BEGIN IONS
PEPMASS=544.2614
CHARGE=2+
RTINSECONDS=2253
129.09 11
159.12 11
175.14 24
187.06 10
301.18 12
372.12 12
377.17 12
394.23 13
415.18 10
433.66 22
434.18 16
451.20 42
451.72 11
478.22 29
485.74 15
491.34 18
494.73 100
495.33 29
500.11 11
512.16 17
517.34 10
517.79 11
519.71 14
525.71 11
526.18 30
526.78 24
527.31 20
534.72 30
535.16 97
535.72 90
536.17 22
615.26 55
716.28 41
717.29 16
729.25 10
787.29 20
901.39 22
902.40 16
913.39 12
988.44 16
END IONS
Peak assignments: {"175.14": "y1 +R", "377.17": "y3 +SD", "478.22": "y4 +T", "615.26": "y5 +H", "716.28": "y6 +T", "787.29": "y7 +A", "394.23": "y7^2", "901.39": "y8 +N", "451.20": "y8^2", "988.44": "y9 +S", "494.73": "y9^2", "187.06": "b2 +VS", "301.18": "b3 +N", "372.12": "b4 +A", "913.39": "b9", "159.12": "a2", "535.16": "parent-H2O^2", "717.29": "y6 iso1", "902.40": "y8 iso1"}
Top hit: VSNATHTSDR, 0.99
Mods: none
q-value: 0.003
Specificity: one end was not made by the enzyme
Stretches of unproven order: S8-D9

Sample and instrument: The analysed material came from Mus musculus. Peptides were produced with trypsin as the protease. Run on Orbitrap Fusion Lumos, fragmented with HCD. Fragment masses are of low resolution, good to about 0.5 m/z.